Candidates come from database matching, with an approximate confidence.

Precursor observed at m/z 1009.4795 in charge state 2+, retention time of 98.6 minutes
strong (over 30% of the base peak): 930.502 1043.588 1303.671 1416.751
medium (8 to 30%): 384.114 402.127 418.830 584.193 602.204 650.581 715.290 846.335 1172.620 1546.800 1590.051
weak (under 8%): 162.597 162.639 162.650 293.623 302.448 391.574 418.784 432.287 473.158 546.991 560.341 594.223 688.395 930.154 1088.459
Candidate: N(+0.98)GGGDAEIMELNQQQTALK
Reliability: very high, 98%
Could also be: n/a
Molecular formula: C82H136N24O33S
Theoretical neutral mass: 2016.9422 Da
Precursor mass error: +1.1 ppm
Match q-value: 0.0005
Source protein: Microtubule-associated protein RP/EB family member 1 (LOC113047880, A0A6P6JYV5)
Residues: 189-207
Observed mass: 2016.944 Da
Order taken from the database: N1-D5, N12-Q13, T16-K19
Annotation:
432.287 y4
560.341 y5
688.395 y6
930.502 y8
1043.588 y9
1172.620 y10
1303.671 y11
1416.751 y12
402.127 b5
473.158 b6
602.204 b7
715.290 b8
846.335 b9
1088.459 b11
384.114 b5-H2O
584.193 b7-H2O

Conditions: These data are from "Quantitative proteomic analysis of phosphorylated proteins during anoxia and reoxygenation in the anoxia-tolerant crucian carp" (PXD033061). The sample under study is from Carassius carassius. The sample: material: brain; extract: phosphopeptides (TiO2 enrichment). Proteolysis: trypsin. Acquisition was done on Q Exactive.